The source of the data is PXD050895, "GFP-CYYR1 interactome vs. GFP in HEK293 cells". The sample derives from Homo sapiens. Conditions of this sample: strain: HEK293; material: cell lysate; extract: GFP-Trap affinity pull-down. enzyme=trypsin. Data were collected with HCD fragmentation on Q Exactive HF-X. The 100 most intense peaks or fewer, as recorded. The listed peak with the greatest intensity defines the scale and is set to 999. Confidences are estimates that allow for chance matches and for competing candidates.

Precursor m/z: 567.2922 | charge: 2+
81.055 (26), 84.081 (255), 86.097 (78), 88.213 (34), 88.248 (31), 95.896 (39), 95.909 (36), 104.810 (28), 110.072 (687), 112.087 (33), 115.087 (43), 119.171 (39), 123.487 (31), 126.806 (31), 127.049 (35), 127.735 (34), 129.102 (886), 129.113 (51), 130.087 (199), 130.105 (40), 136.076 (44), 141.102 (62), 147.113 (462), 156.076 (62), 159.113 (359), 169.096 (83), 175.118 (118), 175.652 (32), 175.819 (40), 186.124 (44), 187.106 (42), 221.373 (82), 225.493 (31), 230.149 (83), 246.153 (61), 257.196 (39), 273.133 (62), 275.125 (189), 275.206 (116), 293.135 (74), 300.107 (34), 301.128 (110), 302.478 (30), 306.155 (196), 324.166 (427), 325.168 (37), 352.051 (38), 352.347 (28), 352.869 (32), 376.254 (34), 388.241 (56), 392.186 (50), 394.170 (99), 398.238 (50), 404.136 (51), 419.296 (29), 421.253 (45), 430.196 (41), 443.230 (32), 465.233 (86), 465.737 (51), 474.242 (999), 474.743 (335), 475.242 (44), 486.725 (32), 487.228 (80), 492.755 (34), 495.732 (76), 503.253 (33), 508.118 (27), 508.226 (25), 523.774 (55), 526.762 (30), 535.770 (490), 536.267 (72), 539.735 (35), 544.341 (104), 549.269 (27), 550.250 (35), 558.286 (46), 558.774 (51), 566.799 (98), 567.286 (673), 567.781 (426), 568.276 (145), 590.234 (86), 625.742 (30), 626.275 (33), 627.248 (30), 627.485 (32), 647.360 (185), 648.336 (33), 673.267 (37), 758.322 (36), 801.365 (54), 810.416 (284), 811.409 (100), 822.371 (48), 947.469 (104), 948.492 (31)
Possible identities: {"SVHYCPATKK": "firm, 99%"}
Monoisotopic mass: 1132.5699 Da
Error: -0.1 ppm
Backbone bonds with an ion: 8 of 9
From protein: DNA replication licensing factor MCM3 (MCM3, P25205)
Observed mass: 1132.570 Da
Identified fragments:
84.081: imm K-NH3
110.072: imm H
129.102: y1-H2O
130.087: y1-NH3
130.105: y1-H2O iso1
136.076: imm Y
147.113: y1
159.113: a2
169.096: b2-H2O
187.106: b2
230.149: int. TK
257.196: y2-H2O
273.133: int. HY-CO
275.206: y2
301.128: int. HY
306.155: b3-H2O
324.166: b3
325.168: b3 iso1
376.254: y3
398.238: int. PATK
404.136: int. HYC
430.196: b8^2
465.233: y8-H2O^2
465.737: y8-H2O^2 iso1
474.242: y8^2
474.743: y8^2 iso1
475.242: y8^2 iso2
487.228: b4
523.774: y9^2
544.341: y5
558.286: precursor-H2O^2
558.774: precursor-NH3^2
567.286: precursor^2
590.234: b5
647.360: y6
758.322: b7
810.416: y7
947.469: y8